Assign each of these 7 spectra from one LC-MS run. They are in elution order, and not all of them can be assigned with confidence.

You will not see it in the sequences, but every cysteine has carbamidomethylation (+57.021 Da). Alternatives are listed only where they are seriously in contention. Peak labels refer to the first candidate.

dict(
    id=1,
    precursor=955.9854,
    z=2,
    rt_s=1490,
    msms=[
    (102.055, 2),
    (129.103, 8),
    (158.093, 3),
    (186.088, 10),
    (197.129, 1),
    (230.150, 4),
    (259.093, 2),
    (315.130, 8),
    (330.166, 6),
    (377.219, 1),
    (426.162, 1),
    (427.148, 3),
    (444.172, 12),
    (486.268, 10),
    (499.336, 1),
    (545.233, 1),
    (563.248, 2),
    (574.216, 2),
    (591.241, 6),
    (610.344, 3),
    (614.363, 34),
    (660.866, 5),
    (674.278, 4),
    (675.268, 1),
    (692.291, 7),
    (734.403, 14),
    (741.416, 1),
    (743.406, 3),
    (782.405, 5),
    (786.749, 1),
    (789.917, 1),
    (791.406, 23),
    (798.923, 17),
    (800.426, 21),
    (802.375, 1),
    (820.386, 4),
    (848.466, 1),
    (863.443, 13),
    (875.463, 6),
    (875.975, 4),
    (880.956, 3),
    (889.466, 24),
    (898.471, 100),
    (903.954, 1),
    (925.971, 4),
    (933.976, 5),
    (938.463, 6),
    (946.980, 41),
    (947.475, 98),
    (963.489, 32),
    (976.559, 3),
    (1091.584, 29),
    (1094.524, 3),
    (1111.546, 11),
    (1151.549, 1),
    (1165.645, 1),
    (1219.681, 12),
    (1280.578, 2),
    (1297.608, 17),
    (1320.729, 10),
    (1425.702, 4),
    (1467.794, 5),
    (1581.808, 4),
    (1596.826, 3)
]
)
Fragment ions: 330.166 [y3 +PVD]; 486.268 [y4 +R]; 614.363 [y5 +K]; 743.406 [y6 +E]; 800.426 [y7 +G]; 963.489 [y8 +Y]; 1091.584 [y9 +K]; 1219.681 [y10 +K]; 610.344 [y10^2]; 1320.729 [y11 +T]; 660.866 [y11^2]; 1467.794 [y12 +F]; 734.403 [y12^2]; 1596.826 [y13 +E]; 798.923 [y13^2]; 863.443 [y14^2 +E]; 186.088 [b2 +NA]; 315.130 [b3 +E]; 444.172 [b4 +E]; 591.241 [b5 +F]; 692.291 [b6 +T]; 820.386 [b7 +K]; 1111.546 [b9 +KY]; 1297.608 [b11 +GE]; 1425.702 [b12 +K]; 1581.808 [b13 +R]; 791.406 [b13^2]; 889.466 [b15^2 +PV]; 789.917 [y13-H2O^2]; 426.162 [b4-H2O]; 427.148 [b4-NH3]; 574.216 [b5-NH3]; 674.278 [b6-H2O]; 675.268 [b6-NH3]; 802.375 [b7-H2O]; 1094.524 [b9-NH3]; 1280.578 [b11-NH3]; 880.956 [b15-NH3^2]; 158.093 [a2]; 563.248 [a5]; 946.980 [precursor-H2O^2]; 947.475 [precursor-NH3^2]; 197.129 [internal PV]; 230.150 [internal TK]; 259.093 [internal EE]; 377.219 [internal FTK]; 102.055 [Imm-E]
Proposed sequence: NAEEFTKKYGEKRPVD
Certainty: confident, 99%
PTMs: none; Precursor mass error: +1.5 ppm

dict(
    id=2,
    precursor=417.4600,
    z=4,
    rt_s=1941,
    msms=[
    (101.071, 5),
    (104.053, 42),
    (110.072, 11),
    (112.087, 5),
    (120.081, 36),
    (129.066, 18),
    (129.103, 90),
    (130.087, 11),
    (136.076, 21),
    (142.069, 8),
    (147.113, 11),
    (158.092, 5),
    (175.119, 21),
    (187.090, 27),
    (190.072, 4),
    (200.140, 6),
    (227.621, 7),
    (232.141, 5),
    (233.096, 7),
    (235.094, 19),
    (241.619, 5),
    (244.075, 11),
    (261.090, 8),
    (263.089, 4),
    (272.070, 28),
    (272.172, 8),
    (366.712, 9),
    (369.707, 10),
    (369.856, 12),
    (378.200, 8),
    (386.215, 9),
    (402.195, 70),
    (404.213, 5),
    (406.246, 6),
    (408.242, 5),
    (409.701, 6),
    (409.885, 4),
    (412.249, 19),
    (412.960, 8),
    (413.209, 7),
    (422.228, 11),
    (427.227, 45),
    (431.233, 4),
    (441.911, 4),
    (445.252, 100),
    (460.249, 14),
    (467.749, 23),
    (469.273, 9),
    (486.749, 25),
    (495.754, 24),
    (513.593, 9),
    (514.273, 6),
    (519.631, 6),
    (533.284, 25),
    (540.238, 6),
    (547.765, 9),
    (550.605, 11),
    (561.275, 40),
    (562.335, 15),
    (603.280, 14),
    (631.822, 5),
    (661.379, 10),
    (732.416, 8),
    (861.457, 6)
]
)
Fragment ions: 147.113 [y1 +K]; 460.249 [y12^3]; 513.593 [y13^3 +C]; 129.103 [y1-H2O]; 130.087 [y1-NH3]; 272.070 [b2-NH3]; 101.071 [a1]; 412.960 [precursor-H2O^4]; 104.053 [Imm-M]; 112.087 [Imm-R-NH3]; 413.209 [precursor-H2O^4 M+1]
Proposed sequence: QCGLSMEERMGIKK
Certainty: possible, 60%
Other possibilities: another sequence or form - possible, 40%

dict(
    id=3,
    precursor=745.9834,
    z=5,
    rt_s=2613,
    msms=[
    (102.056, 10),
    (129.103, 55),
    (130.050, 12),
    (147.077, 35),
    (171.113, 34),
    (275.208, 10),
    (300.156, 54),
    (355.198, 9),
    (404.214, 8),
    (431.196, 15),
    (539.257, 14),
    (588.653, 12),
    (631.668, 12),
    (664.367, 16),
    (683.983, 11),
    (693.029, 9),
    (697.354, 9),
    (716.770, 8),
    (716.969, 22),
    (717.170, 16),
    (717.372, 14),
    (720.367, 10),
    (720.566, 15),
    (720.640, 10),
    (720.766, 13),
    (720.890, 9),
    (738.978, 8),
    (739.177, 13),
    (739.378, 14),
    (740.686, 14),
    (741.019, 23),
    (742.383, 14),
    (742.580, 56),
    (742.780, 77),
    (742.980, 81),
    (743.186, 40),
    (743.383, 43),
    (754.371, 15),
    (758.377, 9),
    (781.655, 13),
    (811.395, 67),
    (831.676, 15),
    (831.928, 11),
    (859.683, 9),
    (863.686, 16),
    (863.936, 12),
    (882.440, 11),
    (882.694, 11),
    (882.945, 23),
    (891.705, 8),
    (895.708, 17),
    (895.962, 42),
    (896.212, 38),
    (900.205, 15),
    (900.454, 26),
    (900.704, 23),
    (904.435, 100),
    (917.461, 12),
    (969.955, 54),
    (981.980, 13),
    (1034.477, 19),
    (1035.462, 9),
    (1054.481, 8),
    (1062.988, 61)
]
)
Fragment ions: 147.077 [y1 +Q]; 404.214 [y3 +EK]; 539.257 [y9^2]; 917.461 [y16^2]; 981.980 [y17^2 +E]; 720.367 [y33^5]; 758.377 [b8]; 697.354 [b14^2]; 588.653 [b17^3 +EKL]; 631.668 [b18^3 +E]; 693.029 [b20^3 +AL]; 130.050 [y1-NH3]; 742.383 [precursor-H2O^5]; 742.580 [precursor-NH3^5]; 102.056 [Imm-E]; 720.566 [y33^5 M+1]; 720.766 [y33^5 M+2]; 742.780 [precursor-NH3^5 M+1]; 742.980 [precursor-NH3^5 M+2]; 743.186 [precursor-NH3^5 M+3]
Proposed sequence: KAGSGKNDHAEKVAEKLEALSVKEETKEDAEEKQ
Certainty: possible, 60%
Other possibilities: another sequence or form - possible, 40%

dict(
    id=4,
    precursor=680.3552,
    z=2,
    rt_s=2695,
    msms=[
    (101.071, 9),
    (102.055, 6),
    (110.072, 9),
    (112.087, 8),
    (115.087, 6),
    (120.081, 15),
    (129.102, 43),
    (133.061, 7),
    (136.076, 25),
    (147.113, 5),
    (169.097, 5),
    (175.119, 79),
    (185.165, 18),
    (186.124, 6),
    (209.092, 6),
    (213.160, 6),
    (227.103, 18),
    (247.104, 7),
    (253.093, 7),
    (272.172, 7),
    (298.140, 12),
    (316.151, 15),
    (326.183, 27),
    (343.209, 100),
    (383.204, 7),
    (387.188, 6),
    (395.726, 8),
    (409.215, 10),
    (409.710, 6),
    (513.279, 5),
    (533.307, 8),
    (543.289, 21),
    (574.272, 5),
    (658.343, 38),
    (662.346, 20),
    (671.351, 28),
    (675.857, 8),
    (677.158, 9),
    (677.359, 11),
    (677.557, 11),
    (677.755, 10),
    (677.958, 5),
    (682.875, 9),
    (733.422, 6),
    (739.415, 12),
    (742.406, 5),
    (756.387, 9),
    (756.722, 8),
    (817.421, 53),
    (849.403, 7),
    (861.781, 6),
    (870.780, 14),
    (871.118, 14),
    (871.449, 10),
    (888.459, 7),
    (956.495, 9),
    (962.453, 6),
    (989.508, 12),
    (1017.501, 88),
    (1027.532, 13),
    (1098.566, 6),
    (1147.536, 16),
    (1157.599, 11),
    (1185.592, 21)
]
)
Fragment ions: no ion series assigned
Proposed sequence: not identified

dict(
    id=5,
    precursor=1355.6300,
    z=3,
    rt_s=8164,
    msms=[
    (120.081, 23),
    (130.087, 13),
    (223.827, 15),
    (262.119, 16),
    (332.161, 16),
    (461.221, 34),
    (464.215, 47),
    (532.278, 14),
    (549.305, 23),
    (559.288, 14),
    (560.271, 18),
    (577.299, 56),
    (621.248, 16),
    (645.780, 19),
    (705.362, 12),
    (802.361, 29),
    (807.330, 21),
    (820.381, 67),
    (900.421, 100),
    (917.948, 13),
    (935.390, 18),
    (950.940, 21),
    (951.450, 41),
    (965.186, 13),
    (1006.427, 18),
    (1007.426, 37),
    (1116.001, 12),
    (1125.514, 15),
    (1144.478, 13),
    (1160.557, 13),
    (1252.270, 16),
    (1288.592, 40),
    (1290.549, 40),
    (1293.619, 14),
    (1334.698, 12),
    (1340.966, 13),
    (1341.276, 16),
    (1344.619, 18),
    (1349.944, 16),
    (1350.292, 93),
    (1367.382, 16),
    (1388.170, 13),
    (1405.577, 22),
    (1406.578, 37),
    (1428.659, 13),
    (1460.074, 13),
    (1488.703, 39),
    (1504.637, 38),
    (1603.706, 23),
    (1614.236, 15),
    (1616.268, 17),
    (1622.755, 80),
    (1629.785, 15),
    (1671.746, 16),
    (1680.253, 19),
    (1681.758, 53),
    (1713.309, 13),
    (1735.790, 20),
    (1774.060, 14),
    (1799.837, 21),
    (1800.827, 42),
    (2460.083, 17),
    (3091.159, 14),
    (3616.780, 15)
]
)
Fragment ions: 461.221 [y4]; 621.248 [y5 +C]; 807.330 [y6 +W]; 935.390 [y7 +Q]; 1006.427 [y8 +A]; 1290.549 [y10 +FH]; 645.780 [y10^2]; 1405.577 [y11 +D]; 1504.637 [y12 +V]; 1603.706 [y13 +V]; 802.361 [y13^2]; 1799.837 [y15 +PV]; 900.421 [y15^2]; 950.940 [y16^2 +T]; 1116.001 [y19^2 +NSE]; 1622.755 [y28^2]; 1680.253 [y29^2 +D]; 1800.827 [y31^2 +IQ]; 464.215 [b4]; 577.299 [b5 +I]; 705.362 [b6 +Q]; 820.381 [b7 +D]; 130.087 [y1-NH3]; 1614.236 [y28-NH3^2]; 1671.746 [y29-NH3^2]; 1735.790 [y30-NH3^2]; 332.161 [b3-H2O]; 559.288 [b5-H2O]; 560.271 [b5-NH3]; 1713.309 [b30-H2O^2]; 549.305 [a5]; 262.119 [internal FN]; 120.081 [Imm-F]; 1007.426 [y8 M+1]; 1406.578 [y11 M+1]
Proposed sequence: TTFNIQDGPDFQDRVVNSETPVVVDFHAQWCGPCK picked at isotope +1
Certainty: probable, 90%
PTMs: only the fixed ones

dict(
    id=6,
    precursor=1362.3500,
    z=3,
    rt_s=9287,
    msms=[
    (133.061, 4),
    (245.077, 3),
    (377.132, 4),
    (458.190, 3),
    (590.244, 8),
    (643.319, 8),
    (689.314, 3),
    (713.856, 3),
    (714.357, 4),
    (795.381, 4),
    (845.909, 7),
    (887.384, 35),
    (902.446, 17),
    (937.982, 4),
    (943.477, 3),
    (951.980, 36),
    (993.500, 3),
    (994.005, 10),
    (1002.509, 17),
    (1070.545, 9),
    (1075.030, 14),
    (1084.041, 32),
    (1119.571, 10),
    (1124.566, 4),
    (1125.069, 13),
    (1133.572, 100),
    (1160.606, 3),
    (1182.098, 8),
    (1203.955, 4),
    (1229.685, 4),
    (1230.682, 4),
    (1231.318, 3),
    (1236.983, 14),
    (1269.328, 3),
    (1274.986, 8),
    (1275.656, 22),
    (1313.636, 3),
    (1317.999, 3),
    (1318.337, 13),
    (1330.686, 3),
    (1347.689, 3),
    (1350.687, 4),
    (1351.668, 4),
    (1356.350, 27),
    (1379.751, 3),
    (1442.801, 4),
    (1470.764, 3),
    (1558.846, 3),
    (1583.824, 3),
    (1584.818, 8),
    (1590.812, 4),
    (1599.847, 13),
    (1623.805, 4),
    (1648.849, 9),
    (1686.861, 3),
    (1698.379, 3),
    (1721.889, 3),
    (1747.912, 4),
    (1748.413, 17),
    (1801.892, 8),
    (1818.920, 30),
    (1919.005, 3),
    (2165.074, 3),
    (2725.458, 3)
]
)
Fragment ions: 133.061 [y1 +N]; 377.132 [y3 +DE]; 590.244 [y5 +NV]; 689.314 [y6 +V]; 1721.889 [y15]; 1818.920 [y16 +P]; 643.319 [b5]; 887.384 [b7 +ED]; 713.856 [b12^2]; 795.381 [b13^2 +Y]; 845.909 [b14^2 +T]; 902.446 [b15^2 +L]; 951.980 [b16^2 +V]; 1002.509 [b17^2 +T]; 1084.041 [b18^2 +Y]; 1133.572 [b19^2 +V]; 1182.098 [b20^2 +P]; 1583.824 [b27^2]; 1698.379 [b29^2 +QT]; 1747.912 [b30^2 +V]; 245.077 [y2-NH3]; 458.190 [y4-H2O]; 1801.892 [y16-NH3]; 2165.074 [y19-NH3]; 1590.812 [y28-NH3^2]; 943.477 [b16-NH3^2]; 993.500 [b17-H2O^2]; 994.005 [b17-NH3^2]; 1075.030 [b18-H2O^2]; 1124.566 [b19-H2O^2]; 1125.069 [b19-NH3^2]; 1356.350 [precursor-NH3^3]; 714.357 [b12^2 M+1]; 1748.413 [b30^2 M+1]
Proposed sequence: KRNEDEDSPNKLYTLVTYVPVTTFKNLQTVNVDEN picked at isotope +1
Certainty: possible, 45%
Other possibilities: KRNEDEDSPNKLYTLVTYVPVTTFKNLQ(deam)TVNVDEN - unlikely, 35%; KRNEDEDSPNKLYTLVTYVPVTTFKN(deam)LQTVNVDEN - unlikely, 5%; another sequence or form - unlikely, 15%

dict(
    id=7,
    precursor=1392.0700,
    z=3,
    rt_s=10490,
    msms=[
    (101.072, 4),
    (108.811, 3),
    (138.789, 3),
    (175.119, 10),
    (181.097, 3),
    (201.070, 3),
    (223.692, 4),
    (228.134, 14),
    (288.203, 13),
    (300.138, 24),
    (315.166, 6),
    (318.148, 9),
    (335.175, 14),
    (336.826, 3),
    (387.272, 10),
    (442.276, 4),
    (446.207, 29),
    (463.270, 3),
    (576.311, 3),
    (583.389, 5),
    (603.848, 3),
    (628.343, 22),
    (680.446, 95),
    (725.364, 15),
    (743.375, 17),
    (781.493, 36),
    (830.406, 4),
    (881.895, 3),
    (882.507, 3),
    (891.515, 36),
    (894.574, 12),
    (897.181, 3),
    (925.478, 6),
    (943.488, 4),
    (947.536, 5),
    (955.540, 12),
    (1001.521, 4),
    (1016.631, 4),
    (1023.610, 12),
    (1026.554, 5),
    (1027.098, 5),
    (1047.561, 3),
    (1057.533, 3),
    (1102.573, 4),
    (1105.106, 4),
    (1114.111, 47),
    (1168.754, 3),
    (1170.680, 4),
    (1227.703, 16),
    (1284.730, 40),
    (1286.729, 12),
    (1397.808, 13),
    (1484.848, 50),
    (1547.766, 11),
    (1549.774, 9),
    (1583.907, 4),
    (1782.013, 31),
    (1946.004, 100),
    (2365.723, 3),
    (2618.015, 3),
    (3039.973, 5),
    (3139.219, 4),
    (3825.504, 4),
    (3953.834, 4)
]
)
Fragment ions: 175.119 [y1 +R]; 288.203 [y2 +L]; 387.272 [y3 +V]; 583.389 [y5 +PV]; 680.446 [y6 +P]; 781.493 [y7 +T]; 894.574 [y8 +I]; 1023.610 [y9 +E]; 1170.680 [y10 +F]; 1227.703 [y11 +G]; 1284.730 [y12 +G]; 1397.808 [y13 +L]; 1484.848 [y14 +S]; 1583.907 [y15 +V]; 1782.013 [y17 +PT]; 891.515 [y17^2]; 955.540 [y18^2 +Q]; 1114.111 [y21^2 +MSV]; 882.507 [y17-H2O^2]; 1105.106 [y21-H2O^2]; 228.134 [internal VQ]; 300.138 [internal MSV-H2O]; 315.166 [internal SVQ]; 318.148 [internal MSV]; 446.207 [internal MSVQ]; 101.072 [Imm-Q]
Proposed sequence: EAMN(deam)YEGSPIKVTLATLKMSVQPTVSLGGFEITPPVVLR
Certainty: likely, 75%
Other possibilities: EAMNYEGSPIKVTLATLKMSVQPTVSLGGFEITPPVVLR picked at isotope +1 - unlikely, 10%; another sequence or form - unlikely, 15%
Either deamidation, or the instrument picked a heavier isotope.

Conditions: The sample comes from Homo sapiens. The sample: strain: K562; material: cytoplasmic fraction; extract: total protein; method: nanoLC-MS/MS Q Exactive Plus, data-dependent; fraction: unfractionated. Ion dissociation was performed by HCD.